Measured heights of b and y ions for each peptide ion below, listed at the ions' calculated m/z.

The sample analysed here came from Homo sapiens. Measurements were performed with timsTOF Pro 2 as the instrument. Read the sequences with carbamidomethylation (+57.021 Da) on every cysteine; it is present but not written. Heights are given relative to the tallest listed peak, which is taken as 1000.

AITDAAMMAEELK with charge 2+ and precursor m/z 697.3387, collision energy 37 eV
389.239 [334] y3
401.203 [295] b4
472.240 [201] b5
518.282 [539] y4
543.277 [192] b6
589.319 [724] y5
674.318 [188] b7
720.360 [1000] y6
805.358 [107] b8
851.400 [961] y7
876.395 [318] b9
922.437 [724] y8
993.474 [737] y9
1005.438 [101] b10
1108.501 [403] y10
1134.481 [282] b11
1209.549 [675] y11
1247.565 [325] b12
1322.633 [39] y12

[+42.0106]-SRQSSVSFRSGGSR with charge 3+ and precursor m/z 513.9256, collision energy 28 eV
319.172 [630] y3
376.194 [740] y4
427.217 [780] y8(2+)
463.226 [730] y5
501.242 [350] b4
520.268 [950] y10(2+)
539.275 [960] b9(2+)
563.784 [950] y11(2+)
588.274 [730] b5
611.302 [450] b11(2+)
619.327 [880] y6
627.813 [850] y12(2+)
639.813 [1000] b12(2+)
683.329 [990] b13(2+)
687.342 [290] b6
774.374 [260] b7
921.442 [280] b8

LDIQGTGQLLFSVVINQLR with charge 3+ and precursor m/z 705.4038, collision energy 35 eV
416.262 [782] y3
530.305 [826] y4
643.389 [1000] y5
742.457 [754] y6
794.464 [406] y14(2+)
813.410 [927] b8
841.525 [870] y7
926.494 [464] b9
928.557 [696] y8
1039.578 [710] b10
1075.626 [913] y9

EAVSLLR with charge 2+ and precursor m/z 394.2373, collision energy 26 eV
288.203 [484] y2
401.287 [352] y3
488.319 [1000] y4
587.388 [524] y5
658.425 [156] y6

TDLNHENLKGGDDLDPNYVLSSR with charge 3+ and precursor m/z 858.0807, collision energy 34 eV
468.251 [1000] y8(2+)
525.764 [294] y9(2+)
710.310 [140] b6
724.399 [510] y6
819.374 [560] b15(2+)
824.353 [427] b7
838.442 [392] y7
874.944 [560] y16(2+)
931.966 [518] y17(2+)
935.495 [413] y8
996.487 [461] y18(2+)
1050.521 [518] y9
1065.016 [461] y19(2+)
1065.532 [503] b9
1122.038 [720] y20(2+)
1163.605 [524] y10
1178.580 [161] y21(2+)
1507.702 [573] y14

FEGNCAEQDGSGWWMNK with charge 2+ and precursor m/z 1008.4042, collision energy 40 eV
261.156 [192] y2
277.118 [1000] b2
392.196 [904] y3
448.183 [397] b4
578.276 [918] y4
679.250 [397] b6
764.355 [630] y5
808.293 [397] b7
821.376 [603] y6
908.408 [630] y7
936.352 [603] b8
965.430 [616] y8
1051.379 [616] b9
1080.457 [644] y9
1208.515 [712] y10
1337.558 [329] y11
1408.595 [603] y12
1568.626 [315] y13

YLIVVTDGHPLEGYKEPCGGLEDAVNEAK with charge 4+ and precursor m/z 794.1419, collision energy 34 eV
277.155 [625] b2
390.239 [784] b3
461.235 [909] y4
489.307 [568] b4
631.341 [841] y6
680.314 [841] y13(2+)
689.423 [875] b6
983.447 [1000] y18(2+)
1045.516 [318] y10
1088.515 [557] y20(2+)
1359.621 [341] y13

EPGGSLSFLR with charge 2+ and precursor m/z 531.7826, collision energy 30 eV
435.271 [403] y3
522.303 [472] y4
635.388 [1000] y5
722.420 [381] y6
779.441 [210] y7
836.462 [312] y8
933.515 [136] y9

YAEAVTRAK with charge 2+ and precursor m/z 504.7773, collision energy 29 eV
364.150 [358] b3
374.251 [157] y3
435.187 [208] b4
475.299 [566] y4
574.367 [918] y5
645.404 [761] y6
774.447 [1000] y7
791.405 [239] b7
845.484 [327] y8
862.442 [63] b8

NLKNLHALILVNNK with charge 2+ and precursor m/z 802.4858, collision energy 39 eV
261.156 [615] y2
356.229 [264] b3
375.199 [1000] y3
470.272 [472] b4
474.267 [571] y4
583.356 [231] b5
587.351 [593] y5
720.415 [648] b6
791.452 [264] b7
813.519 [648] y7
884.556 [231] y8
904.536 [461] b8
1017.620 [286] b9
1021.615 [308] y9
1130.704 [626] b10
1134.699 [758] y10
1229.773 [275] b11
1248.742 [461] y11
1376.837 [231] y12

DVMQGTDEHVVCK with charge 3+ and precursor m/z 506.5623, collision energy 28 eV
307.143 [336] y2
321.673 [348] y5(2+)
386.195 [755] y6(2+)
406.212 [190] y3
443.708 [273] y7(2+)
494.232 [273] y8(2+)
505.280 [403] y4
522.743 [273] y9(2+)
556.737 [285] b10(2+)
586.772 [415] y10(2+)
642.339 [312] y5
652.292 [1000] y11(2+)
771.382 [217] y6
886.409 [300] y7
987.456 [202] y8
1044.478 [241] y9
1172.536 [103] y10

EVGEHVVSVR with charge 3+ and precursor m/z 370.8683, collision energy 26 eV
348.711 [197] y6(2+)
361.219 [199] y3
413.233 [155] y7(2+)
441.743 [259] y8(2+)
460.288 [1000] y4
491.277 [201] y9(2+)
559.356 [325] y5
696.415 [261] y6
882.479 [143] y8